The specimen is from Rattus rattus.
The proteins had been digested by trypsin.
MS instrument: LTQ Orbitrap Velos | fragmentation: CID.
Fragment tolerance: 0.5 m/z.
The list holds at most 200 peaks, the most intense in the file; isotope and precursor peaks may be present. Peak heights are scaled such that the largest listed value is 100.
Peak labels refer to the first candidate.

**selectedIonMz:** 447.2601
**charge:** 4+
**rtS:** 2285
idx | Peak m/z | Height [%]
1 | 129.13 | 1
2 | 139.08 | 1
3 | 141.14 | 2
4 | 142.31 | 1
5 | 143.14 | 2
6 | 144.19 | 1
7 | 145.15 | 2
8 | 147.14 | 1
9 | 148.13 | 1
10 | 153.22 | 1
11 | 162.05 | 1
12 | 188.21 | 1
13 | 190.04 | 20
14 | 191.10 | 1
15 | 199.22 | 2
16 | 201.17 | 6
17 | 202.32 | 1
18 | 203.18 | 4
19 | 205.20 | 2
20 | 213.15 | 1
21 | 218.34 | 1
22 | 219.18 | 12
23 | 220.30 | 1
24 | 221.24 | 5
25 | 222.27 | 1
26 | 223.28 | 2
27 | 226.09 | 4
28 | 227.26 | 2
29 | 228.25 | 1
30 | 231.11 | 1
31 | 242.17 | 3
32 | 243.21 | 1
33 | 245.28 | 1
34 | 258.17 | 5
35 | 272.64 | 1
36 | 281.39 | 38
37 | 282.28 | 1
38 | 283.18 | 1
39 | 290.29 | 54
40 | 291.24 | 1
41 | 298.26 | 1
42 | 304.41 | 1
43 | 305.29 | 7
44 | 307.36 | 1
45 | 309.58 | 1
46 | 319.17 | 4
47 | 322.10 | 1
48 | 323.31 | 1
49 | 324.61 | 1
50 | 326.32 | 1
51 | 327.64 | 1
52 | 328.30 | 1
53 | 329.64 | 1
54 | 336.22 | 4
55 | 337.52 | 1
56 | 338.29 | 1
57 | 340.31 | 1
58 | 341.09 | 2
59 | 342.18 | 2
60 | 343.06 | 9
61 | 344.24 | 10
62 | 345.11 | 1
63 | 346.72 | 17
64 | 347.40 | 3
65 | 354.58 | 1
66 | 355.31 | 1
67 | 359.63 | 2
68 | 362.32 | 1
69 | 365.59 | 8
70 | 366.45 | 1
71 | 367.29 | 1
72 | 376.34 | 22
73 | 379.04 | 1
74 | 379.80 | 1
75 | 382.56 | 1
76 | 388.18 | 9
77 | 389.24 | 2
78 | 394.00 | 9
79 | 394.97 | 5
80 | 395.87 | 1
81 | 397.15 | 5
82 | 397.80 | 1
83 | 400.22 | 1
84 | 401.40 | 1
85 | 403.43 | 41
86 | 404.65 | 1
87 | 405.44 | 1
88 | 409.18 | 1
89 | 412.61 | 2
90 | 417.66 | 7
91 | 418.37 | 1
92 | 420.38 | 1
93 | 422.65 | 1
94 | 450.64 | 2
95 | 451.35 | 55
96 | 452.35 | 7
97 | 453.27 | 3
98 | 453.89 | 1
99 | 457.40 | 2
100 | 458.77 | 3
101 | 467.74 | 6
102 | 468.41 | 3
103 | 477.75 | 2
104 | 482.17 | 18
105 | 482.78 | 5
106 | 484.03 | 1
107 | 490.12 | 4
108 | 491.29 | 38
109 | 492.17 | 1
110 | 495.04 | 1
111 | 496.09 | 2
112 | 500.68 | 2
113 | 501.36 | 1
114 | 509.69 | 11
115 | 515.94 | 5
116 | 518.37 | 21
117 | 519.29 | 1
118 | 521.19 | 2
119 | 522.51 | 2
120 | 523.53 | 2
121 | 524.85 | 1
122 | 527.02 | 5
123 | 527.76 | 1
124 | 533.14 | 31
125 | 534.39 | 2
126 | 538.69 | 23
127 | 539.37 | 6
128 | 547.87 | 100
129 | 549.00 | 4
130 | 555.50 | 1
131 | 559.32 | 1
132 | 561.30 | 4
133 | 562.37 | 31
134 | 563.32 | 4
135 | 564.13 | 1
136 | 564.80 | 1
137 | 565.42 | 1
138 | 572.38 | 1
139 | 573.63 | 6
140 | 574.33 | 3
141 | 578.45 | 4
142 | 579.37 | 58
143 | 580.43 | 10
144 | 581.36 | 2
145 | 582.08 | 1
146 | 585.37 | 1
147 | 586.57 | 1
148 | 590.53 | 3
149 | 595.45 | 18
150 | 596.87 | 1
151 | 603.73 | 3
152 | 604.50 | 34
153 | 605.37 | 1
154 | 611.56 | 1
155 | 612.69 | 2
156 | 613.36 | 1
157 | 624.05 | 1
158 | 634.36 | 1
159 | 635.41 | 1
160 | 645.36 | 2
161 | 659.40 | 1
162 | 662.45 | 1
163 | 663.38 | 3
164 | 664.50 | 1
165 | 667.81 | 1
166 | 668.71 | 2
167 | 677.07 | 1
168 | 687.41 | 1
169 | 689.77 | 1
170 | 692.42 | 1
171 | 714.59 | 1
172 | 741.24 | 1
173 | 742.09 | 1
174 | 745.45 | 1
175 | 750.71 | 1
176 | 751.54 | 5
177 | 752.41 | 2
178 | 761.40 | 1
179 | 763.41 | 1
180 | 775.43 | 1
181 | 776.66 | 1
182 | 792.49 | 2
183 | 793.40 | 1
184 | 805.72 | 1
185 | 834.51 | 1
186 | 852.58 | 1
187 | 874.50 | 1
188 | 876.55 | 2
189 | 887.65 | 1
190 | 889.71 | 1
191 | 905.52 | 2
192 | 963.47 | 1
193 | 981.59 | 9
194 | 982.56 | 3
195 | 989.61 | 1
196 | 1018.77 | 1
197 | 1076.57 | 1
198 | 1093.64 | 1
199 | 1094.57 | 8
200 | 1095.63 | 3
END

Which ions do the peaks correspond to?
451.35 y1, 579.37 y2, 290.29 y2++, 346.72 y3++, 403.43 y4++, 518.37 y6++, 533.14 y8+++, 190.04 b1, 319.17 b2, 751.54 b3, 376.34 b3++, 981.59 b5, 491.29 b5++, 1094.57 b6, 547.87 b6++, 604.50 b7++, 562.37 y2-NH3, 482.17 b5-H2O++, 538.69 b6-H2O++, 595.45 b7-H2O++, 509.69 y6-H2O++ or y6-NH3++, 452.35 y1 isotope, 563.32 y2-NH3 isotope, 580.43 y2 isotope, 752.41 b3 isotope, 982.56 b5 isotope, 1095.63 b6 isotope

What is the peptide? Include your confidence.
[+42.0106]-M[+15.9949]EK[+304.2054]TELIQK[+304.2054]
Match probability: 99%

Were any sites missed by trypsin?
Total missed: 1 (after K3).

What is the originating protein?
14-3-3 protein theta (Ywhaq, P68255, Rattus norvegicus), residues 1 to 9.

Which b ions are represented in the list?
b1, b2, b3, b5, b6 and b7.